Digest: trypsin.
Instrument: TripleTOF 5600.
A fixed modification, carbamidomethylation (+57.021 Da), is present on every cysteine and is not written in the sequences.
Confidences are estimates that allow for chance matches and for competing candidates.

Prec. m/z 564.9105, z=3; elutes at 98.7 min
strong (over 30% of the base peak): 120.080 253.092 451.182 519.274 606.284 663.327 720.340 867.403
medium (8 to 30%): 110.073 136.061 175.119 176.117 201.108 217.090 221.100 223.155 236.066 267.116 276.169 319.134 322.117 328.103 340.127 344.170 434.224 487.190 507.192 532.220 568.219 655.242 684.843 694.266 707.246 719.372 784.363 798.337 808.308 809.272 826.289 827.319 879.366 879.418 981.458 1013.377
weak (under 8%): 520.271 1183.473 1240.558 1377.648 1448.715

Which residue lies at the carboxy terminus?
Residue: arginine (R).

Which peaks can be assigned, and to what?
| m/z | ion |
|---|---|
| 175.119 | y1 |
| 519.274 | y4 |
| 663.327 | y6 |
| 720.340 | y7 |
| 867.403 | y8 |
| 981.458 | y9 |
| 253.092 | b2 |
| 340.127 | b3 |
| 568.219 | b6 |
| 655.242 | b7 |
| 487.190 | b10²⁺ |
| 344.170 | y2-NH3 |
| 322.117 | b3-H2O |
| 694.266 | b8-H2O |
| 808.308 | b9-H2O |
| 809.272 | b9-NH3 |
| 1013.377 | b11-NH3 |
| 507.192 | b11-NH3²⁺ |
| 110.073 | H immonium |
| 120.080 | F immonium |

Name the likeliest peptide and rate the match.
DHSGGNSGNFGGSGTWR
Estimated confidence: confident

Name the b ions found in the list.
b2, b3, b6, b7 and b10.

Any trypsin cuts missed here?
Zero.

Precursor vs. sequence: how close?
Using the theoretical m/z of 564.9085, one obtains an error of +3.5 ppm.